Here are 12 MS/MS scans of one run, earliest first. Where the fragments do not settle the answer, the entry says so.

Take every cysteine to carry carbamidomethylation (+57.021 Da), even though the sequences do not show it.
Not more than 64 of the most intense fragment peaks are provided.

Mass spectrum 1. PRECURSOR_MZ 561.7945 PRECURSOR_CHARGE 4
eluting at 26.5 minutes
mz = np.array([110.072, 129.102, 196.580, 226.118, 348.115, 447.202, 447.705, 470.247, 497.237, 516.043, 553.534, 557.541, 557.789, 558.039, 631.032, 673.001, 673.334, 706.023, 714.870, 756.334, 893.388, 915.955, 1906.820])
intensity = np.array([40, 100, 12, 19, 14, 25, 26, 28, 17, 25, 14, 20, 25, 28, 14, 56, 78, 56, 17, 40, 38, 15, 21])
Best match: KVTSRPSSAPQIVHGNDHASR, 90%
From protein: Guanine nucleotide-binding protein-like 3-like protein (Gnl3l, Q6PGG6) | Location: 28-48
Assigned peaks: 110.07 = imm. H, 226.12 = PQ internal, 447.20 = y8++, 447.71 = y8++ isotope, 470.25 = y4, 557.54 = prec-NH3++++, 557.79 = prec-NH3++++ isotope, 558.04 = prec-NH3++++ 2nd isotope, 673.00 = y19+++, 673.33 = y19+++ isotope, 706.02 = y20+++, 756.33 = y7, 893.39 = y8

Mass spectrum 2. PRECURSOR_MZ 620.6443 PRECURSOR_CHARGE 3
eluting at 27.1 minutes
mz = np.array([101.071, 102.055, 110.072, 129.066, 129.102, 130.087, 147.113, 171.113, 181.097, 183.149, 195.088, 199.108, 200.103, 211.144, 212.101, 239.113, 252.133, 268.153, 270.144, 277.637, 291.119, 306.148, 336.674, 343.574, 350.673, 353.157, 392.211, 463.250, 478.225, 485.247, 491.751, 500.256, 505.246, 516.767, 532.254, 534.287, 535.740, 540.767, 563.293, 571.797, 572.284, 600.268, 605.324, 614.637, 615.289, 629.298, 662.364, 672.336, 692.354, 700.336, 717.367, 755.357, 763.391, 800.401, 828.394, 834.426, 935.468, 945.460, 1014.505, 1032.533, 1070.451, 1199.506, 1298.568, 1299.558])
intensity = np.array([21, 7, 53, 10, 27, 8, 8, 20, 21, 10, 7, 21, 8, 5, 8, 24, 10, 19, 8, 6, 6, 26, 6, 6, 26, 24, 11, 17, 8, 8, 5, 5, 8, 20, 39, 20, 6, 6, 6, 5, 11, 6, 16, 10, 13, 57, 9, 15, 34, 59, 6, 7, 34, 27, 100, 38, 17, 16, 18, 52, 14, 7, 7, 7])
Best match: REQASGAQPTAASAAASSAK, 99%
From protein: Protein Jumonji (Jarid2, Q62315) | Location: 262-281
Assigned peaks: 101.07 = imm. Q, 102.06 = imm. E, 129.07 = GA internal, 129.10 = y1-H2O, 130.09 = y1-NH3, 147.11 = y1, 171.11 = PT-CO internal, 181.10 = PT-H2O internal, 199.11 = PT internal, 200.10 = QA internal, 252.13 = PTA-H2O internal, 270.14 = PTA internal, 277.64 = b5-H2O++, 306.15 = b6-H2O++, 350.67 = b7++, 392.21 = y4, 463.25 = y5, 485.25 = b4, 505.25 = b10-NH3++, 516.77 = y12++, 534.29 = y6, 571.80 = y13-H2O++, 572.28 = b5, 605.32 = y7, 614.64 = prec-H2O+++, 629.30 = b6, 692.35 = y8, 700.34 = b7, 763.39 = y9, 800.40 = a8, 828.39 = b8, 834.43 = y10, 935.47 = y11, 1014.51 = y12-H2O, 1032.53 = y12

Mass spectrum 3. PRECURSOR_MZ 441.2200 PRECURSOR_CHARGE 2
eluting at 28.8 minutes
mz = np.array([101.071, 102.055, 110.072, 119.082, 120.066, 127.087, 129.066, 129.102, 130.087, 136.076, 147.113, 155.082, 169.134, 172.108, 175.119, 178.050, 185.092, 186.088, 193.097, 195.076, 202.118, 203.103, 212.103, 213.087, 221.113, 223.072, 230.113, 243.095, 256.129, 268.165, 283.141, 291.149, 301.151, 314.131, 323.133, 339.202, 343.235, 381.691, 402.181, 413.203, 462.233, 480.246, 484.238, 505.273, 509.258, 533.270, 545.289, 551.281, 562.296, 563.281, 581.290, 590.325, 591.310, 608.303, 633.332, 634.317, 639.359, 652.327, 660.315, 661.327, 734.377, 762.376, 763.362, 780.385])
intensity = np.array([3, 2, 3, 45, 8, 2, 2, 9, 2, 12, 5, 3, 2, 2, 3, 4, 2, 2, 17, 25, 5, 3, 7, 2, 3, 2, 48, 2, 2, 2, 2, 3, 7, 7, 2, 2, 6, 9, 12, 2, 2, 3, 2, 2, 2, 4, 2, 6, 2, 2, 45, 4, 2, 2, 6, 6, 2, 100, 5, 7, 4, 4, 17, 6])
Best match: TQPSYSAK, 85%
From protein: Leucine rich repeat containing 37A (Lrrc37a, B1AWG4) | Location: 1861-1868
Assigned peaks: 101.07 = imm. Q, 129.10 = y1-H2O, 130.09 = y1-NH3, 136.08 = imm. Y, 147.11 = y1, 185.09 = PS internal, 202.12 = a2, 212.10 = b2-H2O, 213.09 = b2-NH3, 230.11 = b2, 381.69 = y7-H2O++, 634.32 = y6-H2O, 652.33 = y6, 762.38 = y7-H2O, 763.36 = y7-NH3, 780.39 = y7

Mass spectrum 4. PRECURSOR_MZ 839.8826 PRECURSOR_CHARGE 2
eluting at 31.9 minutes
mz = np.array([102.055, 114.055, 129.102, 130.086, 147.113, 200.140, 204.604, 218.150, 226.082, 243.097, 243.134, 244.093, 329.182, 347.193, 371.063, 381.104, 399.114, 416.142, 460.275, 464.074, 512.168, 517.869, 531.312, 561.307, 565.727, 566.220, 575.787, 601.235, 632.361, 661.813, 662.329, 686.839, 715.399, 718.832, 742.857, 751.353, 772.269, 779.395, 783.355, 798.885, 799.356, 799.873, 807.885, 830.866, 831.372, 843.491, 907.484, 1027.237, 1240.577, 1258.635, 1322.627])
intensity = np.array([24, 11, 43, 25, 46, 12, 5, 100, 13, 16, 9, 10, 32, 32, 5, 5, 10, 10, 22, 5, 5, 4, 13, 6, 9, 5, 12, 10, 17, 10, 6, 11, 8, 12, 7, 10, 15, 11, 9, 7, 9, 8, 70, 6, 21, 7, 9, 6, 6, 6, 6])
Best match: (ac)-AENGDNEKM(ox)TALEAK, 99%
From protein: Lupus La protein homolog (Ssb, P32067) | Location: 2-16
Assigned peaks: 102.06 = imm. E, 114.06 = b1, 129.10 = y1-H2O, 130.09 = y1-NH3, 147.11 = y1, 200.14 = y2-H2O, 218.15 = y2, 226.08 = EN-H2O internal, 243.10 = b2, 243.13 = LE internal, 244.09 = EN internal, 329.18 = y3-H2O, 347.19 = y3, 416.14 = ENGD internal, 460.28 = y4, 512.17 = b5-NH3, 531.31 = y5, 565.73 = b10-H2O++, 566.22 = b10-NH3++, 575.79 = y10++, 601.24 = b11-H2O++, 632.36 = y6, 661.81 = y12++, 686.84 = y13-CH4SO++, 715.40 = y7-CH4SO, 718.83 = y13++, 751.35 = y14-CH4SO++, 772.27 = b7, 779.40 = y7, 783.36 = y14++, 807.89 = prec-CH4SO++, 830.87 = prec-H2O++, 831.37 = prec-NH3++, 843.49 = y8-CH4SO, 907.48 = y8, 1322.63 = y12

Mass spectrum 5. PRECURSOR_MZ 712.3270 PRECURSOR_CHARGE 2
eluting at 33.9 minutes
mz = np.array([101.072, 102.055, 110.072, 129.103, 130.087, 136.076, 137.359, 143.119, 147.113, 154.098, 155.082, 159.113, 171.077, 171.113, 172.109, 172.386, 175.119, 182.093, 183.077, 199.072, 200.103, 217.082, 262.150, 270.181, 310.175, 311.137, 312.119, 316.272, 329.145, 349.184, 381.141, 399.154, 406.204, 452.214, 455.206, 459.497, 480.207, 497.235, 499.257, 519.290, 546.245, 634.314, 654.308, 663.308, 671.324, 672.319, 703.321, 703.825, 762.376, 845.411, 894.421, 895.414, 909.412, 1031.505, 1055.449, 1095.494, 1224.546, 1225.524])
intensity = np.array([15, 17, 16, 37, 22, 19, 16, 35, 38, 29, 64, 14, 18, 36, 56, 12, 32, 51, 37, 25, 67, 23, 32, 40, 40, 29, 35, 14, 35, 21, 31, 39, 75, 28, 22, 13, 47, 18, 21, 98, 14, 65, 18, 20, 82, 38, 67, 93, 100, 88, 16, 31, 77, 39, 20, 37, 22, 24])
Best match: QAESVM(ox)QDLGSSR, 99%
From protein: E3 ubiquitin-protein ligase TRIP12 (Trip12, G5E870) | Location: 1634-1646
Assigned peaks: 101.07 = a1, 102.06 = imm. E, 143.12 = LG-CO internal, 171.11 = LG internal, 172.11 = a2, 175.12 = y1, 182.09 = b2-H2O, 183.08 = b2-NH3, 199.07 = ES-H2O internal, 200.10 = b2, 217.08 = ES internal, 262.15 = y2, 311.14 = b3-H2O, 312.12 = b3-NH3, 329.15 = b3, 349.18 = y3, 399.15 = b4-NH3, 406.20 = y4, 455.21 = y8++, 497.24 = b5-H2O, 519.29 = y5, 634.31 = y6, 703.32 = prec-H2O++, 703.83 = prec-NH3++, 762.38 = y7, 845.41 = y8-CH4SO, 909.41 = y8, 1031.51 = y10-CH4SO, 1095.49 = y10, 1224.55 = y11

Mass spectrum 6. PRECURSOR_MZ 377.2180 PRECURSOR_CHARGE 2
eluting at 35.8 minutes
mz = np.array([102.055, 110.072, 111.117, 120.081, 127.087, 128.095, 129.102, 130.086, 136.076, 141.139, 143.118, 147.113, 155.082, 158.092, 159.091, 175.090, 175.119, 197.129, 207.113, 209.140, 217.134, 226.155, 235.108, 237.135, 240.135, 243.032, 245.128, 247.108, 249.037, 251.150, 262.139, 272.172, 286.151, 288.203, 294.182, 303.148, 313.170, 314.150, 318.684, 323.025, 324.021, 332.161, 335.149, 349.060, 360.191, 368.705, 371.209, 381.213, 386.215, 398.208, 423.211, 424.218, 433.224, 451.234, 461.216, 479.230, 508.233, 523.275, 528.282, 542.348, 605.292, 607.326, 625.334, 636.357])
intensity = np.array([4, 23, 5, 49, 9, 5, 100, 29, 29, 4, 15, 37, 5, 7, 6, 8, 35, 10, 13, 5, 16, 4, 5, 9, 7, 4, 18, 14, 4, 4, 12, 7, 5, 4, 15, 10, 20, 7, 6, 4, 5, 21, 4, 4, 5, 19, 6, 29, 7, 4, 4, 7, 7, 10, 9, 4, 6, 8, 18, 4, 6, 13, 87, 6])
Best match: PVPSTPR, 30%; else VPPSTPR, 25%
Another sequence also explains some of the peaks.
Assigned peaks, assuming the first: 158.09 = y1-NH3, 175.12 = y1, 197.13 = b2, 272.17 = y2, 294.18 = b3, 368.71 = prec-NH3++, 381.21 = b4

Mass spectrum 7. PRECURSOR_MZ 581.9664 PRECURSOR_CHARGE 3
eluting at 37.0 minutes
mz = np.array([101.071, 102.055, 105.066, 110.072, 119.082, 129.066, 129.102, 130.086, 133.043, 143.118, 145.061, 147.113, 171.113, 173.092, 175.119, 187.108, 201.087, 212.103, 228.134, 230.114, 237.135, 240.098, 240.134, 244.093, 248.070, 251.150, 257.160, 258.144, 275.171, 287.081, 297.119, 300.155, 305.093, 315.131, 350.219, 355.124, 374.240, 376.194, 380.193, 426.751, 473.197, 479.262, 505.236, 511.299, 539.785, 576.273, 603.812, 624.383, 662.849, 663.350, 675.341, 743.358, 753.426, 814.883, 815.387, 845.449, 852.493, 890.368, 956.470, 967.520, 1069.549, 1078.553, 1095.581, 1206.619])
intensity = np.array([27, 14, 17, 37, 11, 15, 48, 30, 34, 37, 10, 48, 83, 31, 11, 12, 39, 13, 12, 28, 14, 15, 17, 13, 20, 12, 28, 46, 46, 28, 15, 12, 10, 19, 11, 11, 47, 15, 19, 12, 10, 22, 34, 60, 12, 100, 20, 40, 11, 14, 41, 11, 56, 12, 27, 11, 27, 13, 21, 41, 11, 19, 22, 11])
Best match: AEVAEKGDVGLVAENSR, 99%
From protein: DNA ligase 1 (Lig1, P37913) | Location: 369-385
Assigned peaks: 102.06 = imm. E, 173.09 = a2, 175.12 = y1, 201.09 = b2, 297.12 = AEN-H2O internal, 300.16 = b3, 315.13 = AEN internal, 376.19 = y3, 505.24 = y4, 576.27 = y5, 675.34 = y6, 845.45 = y8, 956.47 = b10, 1069.55 = b11

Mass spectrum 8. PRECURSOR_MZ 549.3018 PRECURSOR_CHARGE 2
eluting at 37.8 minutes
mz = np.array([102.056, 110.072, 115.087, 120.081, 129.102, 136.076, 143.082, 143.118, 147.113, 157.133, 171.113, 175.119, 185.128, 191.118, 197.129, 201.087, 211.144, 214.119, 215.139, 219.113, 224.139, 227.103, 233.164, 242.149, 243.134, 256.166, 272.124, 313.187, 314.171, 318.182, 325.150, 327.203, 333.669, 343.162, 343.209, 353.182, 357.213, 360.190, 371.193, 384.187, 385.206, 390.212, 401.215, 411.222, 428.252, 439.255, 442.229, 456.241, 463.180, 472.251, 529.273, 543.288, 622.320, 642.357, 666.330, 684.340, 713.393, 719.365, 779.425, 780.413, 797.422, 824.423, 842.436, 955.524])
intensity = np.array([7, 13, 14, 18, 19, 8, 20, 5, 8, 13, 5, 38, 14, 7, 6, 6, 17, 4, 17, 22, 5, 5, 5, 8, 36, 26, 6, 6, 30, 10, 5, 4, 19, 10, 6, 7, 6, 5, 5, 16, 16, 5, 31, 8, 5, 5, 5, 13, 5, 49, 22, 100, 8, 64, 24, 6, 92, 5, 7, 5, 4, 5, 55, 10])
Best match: AALEAVAAPER, 99%
From protein: E3 ubiquitin-protein ligase ZNF598 (Znf598, Q80YR4) | Location: 12-22
Assigned peaks: 102.06 = imm. E, 115.09 = a2, 143.08 = b2, 143.12 = AV-CO internal, 157.13 = AL-CO internal, 171.11 = AV internal, 175.12 = y1, 185.13 = AL internal, 201.09 = EA internal, 215.14 = LE-CO internal, 227.10 = PE internal, 242.15 = AVA internal, 243.13 = LE internal, 256.17 = b3, 313.19 = AVAA internal, 314.17 = ALE internal, 357.21 = a4, 371.19 = EAVA internal, 384.19 = y3-NH3, 385.21 = b4, 401.22 = y3, 428.25 = a5, 456.24 = b5, 472.25 = y4, 543.29 = y5, 642.36 = y6, 713.39 = y7, 824.42 = y8-H2O, 842.44 = y8, 955.52 = y9

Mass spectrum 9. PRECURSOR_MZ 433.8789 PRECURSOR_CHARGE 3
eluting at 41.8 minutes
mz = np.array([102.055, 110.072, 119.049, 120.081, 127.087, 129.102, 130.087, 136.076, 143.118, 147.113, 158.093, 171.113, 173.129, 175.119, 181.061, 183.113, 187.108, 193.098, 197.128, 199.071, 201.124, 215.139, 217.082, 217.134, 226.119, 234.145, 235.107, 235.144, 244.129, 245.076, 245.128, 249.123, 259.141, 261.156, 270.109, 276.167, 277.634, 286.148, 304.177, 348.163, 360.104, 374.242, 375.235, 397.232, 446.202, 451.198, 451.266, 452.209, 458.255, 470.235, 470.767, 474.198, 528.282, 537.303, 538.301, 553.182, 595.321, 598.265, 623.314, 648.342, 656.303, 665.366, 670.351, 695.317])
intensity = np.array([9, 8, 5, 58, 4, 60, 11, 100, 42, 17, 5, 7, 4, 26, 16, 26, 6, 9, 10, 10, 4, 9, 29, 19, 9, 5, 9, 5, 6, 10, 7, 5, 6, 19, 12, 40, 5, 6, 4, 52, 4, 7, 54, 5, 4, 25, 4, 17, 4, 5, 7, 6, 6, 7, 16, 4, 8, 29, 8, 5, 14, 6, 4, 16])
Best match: DEDFKQYINK, 99%
From protein: Bifunctional glutamate/proline--tRNA ligase (Eprs1, Q8CGC7) | Location: 638-647
Assigned peaks: 102.06 = imm. E, 120.08 = imm. F, 129.10 = y1-H2O, 130.09 = y1-NH3, 136.08 = imm. Y, 147.11 = y1, 217.08 = a2, 244.13 = y2-NH3, 245.08 = b2, 261.16 = y2, 360.10 = b3, 374.24 = y3, 397.23 = y6++, 470.77 = y7++, 528.28 = y8++, 537.30 = y4, 665.37 = y5

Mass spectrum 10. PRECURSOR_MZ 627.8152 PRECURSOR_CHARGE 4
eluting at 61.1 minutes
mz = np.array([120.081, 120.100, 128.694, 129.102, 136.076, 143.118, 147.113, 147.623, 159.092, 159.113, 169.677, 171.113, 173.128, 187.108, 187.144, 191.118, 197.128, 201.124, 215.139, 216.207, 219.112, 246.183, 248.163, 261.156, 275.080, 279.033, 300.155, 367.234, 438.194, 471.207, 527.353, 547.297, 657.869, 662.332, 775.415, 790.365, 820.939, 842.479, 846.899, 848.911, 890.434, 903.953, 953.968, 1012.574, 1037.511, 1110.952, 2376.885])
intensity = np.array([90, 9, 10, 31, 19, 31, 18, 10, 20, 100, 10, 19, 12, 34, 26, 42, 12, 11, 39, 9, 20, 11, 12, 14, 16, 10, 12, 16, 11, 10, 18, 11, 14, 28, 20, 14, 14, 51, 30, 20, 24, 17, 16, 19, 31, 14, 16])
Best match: CNTLITLIERENM(ox)ELEEKEK, 90%
From protein: SWI/SNF-related matrix-associated actin-dependent regulator of chromatin subfamily A member 5 (Smarca5, Q91ZW3) | Location: 1000-1019
Assigned peaks: 129.10 = y1-H2O, 147.11 = y1, 275.08 = b2, 471.21 = b4-H2O, 662.33 = y5, 775.42 = y6, 790.37 = y12++, 846.90 = y13++, 953.97 = y15++
Probable second peptide in the scan: ELGIWEPLAVK, charge 2, m/z 627.86; its peaks: 300.16 = b3, 527.35 = y5, 842.48 = y7, 1012.57 = y9

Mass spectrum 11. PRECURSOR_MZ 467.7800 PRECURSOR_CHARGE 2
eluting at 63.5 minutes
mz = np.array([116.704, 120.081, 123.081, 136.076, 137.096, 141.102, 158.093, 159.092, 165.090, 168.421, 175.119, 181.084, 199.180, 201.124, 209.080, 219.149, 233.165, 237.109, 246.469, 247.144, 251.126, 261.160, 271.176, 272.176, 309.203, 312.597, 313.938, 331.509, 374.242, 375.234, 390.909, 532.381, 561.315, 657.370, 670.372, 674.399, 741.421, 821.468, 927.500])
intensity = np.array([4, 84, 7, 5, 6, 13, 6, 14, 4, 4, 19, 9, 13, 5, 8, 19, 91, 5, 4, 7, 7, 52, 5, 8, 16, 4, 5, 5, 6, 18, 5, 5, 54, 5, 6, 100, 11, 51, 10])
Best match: IFLWSLR, 99%
Assigned peaks: 120.08 = imm. F, 158.09 = y1-NH3, 159.09 = imm. W, 175.12 = y1, 201.12 = SL internal, 233.17 = a2, 261.16 = b2, 271.18 = y2-NH3, 374.24 = b3, 375.23 = y3, 561.32 = y4, 657.37 = y5-NH3, 674.40 = y5, 821.47 = y6

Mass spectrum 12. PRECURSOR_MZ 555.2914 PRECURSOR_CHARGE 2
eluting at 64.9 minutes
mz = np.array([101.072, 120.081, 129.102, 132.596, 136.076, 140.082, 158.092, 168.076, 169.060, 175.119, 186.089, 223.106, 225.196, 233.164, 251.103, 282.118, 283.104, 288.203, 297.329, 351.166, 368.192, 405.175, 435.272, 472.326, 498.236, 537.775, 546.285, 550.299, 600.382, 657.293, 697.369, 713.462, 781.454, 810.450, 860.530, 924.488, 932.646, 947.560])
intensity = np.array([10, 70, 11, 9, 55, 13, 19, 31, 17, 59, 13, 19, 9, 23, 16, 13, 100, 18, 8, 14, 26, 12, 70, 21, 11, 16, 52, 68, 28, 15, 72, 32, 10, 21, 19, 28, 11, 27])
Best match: QGNLFDFLR, 99%
From protein: 5'-nucleotidase domain containing 2 (Nt5dc2, A0A2I3BR81) | Location: 369-377
Assigned peaks: 101.07 = a1, 120.08 = imm. F, 158.09 = a2, 168.08 = b2-H2O, 169.06 = b2-NH3, 175.12 = y1, 186.09 = b2, 282.12 = b3-H2O, 283.10 = b3-NH3, 288.20 = y2, 435.27 = y3, 546.29 = prec-H2O++, 550.30 = y4, 657.29 = b6-H2O, 697.37 = y5, 810.45 = y6, 924.49 = y7

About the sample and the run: The sample was sourced from Mus musculus. Sample details: strain: E14 mouse embryonic stem cells; material: cell lysate; genotype: stable expression of human PADI4; extract: cyclic peptide pull-down. Protease for the digest: trypsin. Instrument and fragmentation method: Q Exactive, HCD.